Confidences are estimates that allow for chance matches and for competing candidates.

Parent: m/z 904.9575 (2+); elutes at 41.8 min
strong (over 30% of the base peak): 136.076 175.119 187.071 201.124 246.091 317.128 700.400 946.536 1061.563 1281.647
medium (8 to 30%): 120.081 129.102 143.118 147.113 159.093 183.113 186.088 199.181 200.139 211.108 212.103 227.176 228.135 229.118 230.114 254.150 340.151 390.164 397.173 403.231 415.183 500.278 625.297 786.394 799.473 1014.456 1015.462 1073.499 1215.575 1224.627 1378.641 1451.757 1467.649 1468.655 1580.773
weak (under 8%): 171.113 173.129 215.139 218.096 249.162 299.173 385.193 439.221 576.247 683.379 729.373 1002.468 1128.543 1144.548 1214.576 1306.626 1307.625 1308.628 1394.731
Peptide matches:
1. EVEGIGYDFVPTVLDR - 0.99
Source protein: Cystathionine beta-synthase (CBS, A0A8V0Y6C9); Neutral mass: 1807.900 Da; Stretches of unproven order: E1-V2, P11-T12, L14-D15
Assigned peaks: 120.081 -> Imm-F, 136.076 -> Imm-Y, 143.118 -> int. GI-28, 171.113 -> int. GI, 175.119 -> y1, 187.071 -> int. EG, 201.124 -> a2, 211.108 -> b2-18, 228.135 -> int. GIG, 229.118 -> b2, 340.151 -> b3-18, 397.173 -> b4-18, 403.231 -> y3, 415.183 -> b4, 683.379 -> y6-17, 700.400 -> y6, 799.473 -> y7, 946.536 -> y8, 1061.563 -> y9, 1224.627 -> y10, 1281.647 -> y11, 1307.625 -> b12, 1308.628 -> b12+i, 1394.731 -> y12, 1451.757 -> y13

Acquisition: Protein cleavage by trypsin. Acquisition details: instrument Q Exactive HF, fragmentation HCD.